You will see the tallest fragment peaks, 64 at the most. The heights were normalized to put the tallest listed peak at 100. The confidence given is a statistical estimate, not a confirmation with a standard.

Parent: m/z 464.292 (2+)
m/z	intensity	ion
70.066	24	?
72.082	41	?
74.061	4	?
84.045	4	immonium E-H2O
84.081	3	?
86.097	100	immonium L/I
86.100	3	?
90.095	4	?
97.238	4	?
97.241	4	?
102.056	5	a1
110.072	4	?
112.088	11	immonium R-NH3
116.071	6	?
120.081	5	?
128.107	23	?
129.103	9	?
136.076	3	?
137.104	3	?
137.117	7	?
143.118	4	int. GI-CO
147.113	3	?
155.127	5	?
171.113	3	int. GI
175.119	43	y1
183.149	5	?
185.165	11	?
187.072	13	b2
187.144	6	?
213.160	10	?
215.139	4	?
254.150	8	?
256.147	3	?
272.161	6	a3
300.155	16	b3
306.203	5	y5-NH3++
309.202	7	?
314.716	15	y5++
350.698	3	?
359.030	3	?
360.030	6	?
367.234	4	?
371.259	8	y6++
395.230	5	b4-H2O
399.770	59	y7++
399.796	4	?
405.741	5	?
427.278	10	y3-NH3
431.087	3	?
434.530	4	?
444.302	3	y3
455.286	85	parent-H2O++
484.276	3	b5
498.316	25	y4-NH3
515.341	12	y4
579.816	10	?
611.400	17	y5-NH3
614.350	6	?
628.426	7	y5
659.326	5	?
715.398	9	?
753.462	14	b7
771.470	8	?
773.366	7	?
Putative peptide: EGILALRR (99%)
Elemental formula: C40H74N14O11
Matched intensity: 62%
Stretches of unproven order: L6-R7

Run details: organism=Drosophila melanogaster. Digestion enzyme: trypsin. Acquisition details: instrument Q Exactive Plus, fragmentation HCD.